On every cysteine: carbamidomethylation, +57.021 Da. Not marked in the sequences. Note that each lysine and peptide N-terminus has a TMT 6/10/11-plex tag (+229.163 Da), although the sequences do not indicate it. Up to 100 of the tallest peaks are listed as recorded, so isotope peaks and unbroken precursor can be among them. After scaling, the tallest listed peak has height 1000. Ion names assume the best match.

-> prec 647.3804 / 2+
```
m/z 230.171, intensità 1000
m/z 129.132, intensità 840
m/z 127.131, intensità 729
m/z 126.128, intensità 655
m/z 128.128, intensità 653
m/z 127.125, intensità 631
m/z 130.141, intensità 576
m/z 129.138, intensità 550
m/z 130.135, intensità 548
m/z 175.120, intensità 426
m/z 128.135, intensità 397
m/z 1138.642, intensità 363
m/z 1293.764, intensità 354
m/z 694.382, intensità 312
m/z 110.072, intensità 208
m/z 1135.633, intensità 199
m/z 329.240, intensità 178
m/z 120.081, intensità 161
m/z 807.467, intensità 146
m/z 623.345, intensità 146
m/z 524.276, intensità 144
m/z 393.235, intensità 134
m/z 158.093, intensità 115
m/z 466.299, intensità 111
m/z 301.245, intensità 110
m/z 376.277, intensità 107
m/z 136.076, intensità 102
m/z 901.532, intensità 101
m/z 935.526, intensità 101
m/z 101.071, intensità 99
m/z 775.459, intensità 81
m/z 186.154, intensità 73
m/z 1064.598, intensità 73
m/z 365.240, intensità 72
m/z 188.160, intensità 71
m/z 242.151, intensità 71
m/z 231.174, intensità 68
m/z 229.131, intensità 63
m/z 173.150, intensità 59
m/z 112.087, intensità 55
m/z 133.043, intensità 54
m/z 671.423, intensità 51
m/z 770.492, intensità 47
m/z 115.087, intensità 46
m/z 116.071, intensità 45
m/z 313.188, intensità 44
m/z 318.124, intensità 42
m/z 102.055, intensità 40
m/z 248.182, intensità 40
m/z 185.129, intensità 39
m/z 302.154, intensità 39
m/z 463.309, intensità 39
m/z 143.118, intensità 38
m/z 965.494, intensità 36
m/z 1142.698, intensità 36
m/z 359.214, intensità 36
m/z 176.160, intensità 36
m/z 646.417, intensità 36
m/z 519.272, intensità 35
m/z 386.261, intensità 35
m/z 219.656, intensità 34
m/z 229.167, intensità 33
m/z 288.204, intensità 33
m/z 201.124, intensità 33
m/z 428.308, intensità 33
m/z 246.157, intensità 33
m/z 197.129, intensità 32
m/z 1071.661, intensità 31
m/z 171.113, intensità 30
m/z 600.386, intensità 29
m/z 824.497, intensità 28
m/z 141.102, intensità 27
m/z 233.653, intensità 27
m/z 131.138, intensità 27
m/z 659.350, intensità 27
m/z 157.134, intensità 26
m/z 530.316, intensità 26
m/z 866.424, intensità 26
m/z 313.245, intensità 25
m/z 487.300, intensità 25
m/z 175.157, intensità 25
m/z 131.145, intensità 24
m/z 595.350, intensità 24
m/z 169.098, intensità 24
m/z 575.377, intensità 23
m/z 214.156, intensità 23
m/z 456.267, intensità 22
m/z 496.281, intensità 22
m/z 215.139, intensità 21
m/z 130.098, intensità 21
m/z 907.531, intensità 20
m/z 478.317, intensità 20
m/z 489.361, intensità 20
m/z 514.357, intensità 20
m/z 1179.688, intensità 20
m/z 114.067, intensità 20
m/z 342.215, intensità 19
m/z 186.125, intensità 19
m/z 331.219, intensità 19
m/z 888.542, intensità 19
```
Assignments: [(230.171, "whole tag"), (129.132, "reporter"), (127.131, "reporter"), (126.128, "reporter"), (128.128, "reporter"), (127.125, "reporter"), (130.141, "reporter"), (129.138, "reporter"), (130.135, "reporter"), (175.120, "y1"), (128.135, "reporter"), (1293.764, "parent"), (694.382, "b4"), (807.467, "b5"), (623.345, "b3"), (524.276, "b2"), (393.235, "b1"), (158.093, "y1-NH3"), (136.076, "imm. Y"), (901.532, "y8"), (935.526, "b6"), (101.071, "imm. Q"), (365.240, "a1"), (231.174, "whole tag isotope"), (229.131, "y2-NH3"), (112.087, "imm. R-NH3"), (671.423, "y6"), (770.492, "y7"), (313.188, "int(ALQ)"), (302.154, "int(MVA)"), (246.157, "y2"), (600.386, "y5"), (131.138, "reporter"), (487.300, "y4"), (131.145, "reporter"), (595.350, "a3"), (496.281, "a2"), (907.531, "a6"), (342.215, "y3-NH3")]
Interpretation: YMVALQIAR 0.99
Modifications: only the fixed ones | Chemical formula: C56[13C]4H101N14[15N]O14S | Theoretical neutral mass: 1292.7478 Da | Precursor error: -1.2 ppm | Share of listed intensity explained: 74% | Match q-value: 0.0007 | Organism: Homo sapiens | Neutral mass: 1292.746 Da

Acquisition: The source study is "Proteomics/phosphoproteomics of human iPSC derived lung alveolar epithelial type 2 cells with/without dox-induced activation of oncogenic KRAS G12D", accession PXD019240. The sample derives from Homo sapiens. Experimental condition: strain: iPSC line with NKX2-1 GFP and SFTPC tdTomato reporters; material: iPSC-derived alveolar epithelial type 2 cells; genotype: doxycycline-inducible KRAS G12D in AAVS1; extract: whole proteome; tmt mix: doxycycline vs vehicle. The proteins had been digested by trypsin. The instrument was Q Exactive HF-X. These are deconvoluted peaks, so an ion of higher charge, the precursor included, can appear at its 1+ m/z.